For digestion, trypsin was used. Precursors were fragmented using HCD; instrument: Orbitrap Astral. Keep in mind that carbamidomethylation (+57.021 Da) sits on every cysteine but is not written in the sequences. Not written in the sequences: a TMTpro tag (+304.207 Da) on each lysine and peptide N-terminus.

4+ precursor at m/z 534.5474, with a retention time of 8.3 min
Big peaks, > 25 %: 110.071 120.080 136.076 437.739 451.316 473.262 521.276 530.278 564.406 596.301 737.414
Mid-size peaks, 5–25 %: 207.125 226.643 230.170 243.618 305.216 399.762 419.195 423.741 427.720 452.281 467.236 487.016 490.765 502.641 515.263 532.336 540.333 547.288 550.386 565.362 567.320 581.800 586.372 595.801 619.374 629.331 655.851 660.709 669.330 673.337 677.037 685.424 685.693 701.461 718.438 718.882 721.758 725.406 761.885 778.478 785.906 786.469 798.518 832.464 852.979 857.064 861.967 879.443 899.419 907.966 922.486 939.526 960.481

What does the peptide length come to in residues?
Residue count: 13.

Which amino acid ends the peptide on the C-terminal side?
Lysine, i.e. K.

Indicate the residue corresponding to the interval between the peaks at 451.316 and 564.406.
With a residue mass of 113.084, leucine or isoleucine (L/I) matches the gap of 113.090.

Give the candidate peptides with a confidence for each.
FIGDHANMFPHLK
ID confidence: 99%

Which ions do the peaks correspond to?
y1 at 451.316, y2 at 564.406, y3 at 701.461, y4 at 798.518, y4^2 at 399.762, y11^2 at 785.906, b1 at 452.281, b2 at 565.362, b4 at 737.414, b5^2 at 437.739, b6^2 at 473.262, b7^2 at 530.278, b8^2 at 595.801, b9^2 at 669.330, b7-H2O^2 at 521.276, immonium H at 110.071, immonium F at 120.080, whole tag at 305.216

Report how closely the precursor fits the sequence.
-1.8 ppm, based on a calculated m/z of 534.5484.

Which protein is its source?
UDP-N-acetylglucosamine--peptide N-acetylglucosaminyltransferase 110 kDa subunit (OGT, O15294), residues 704 to 716.

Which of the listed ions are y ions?
y1, y2, y3, y4 and y11.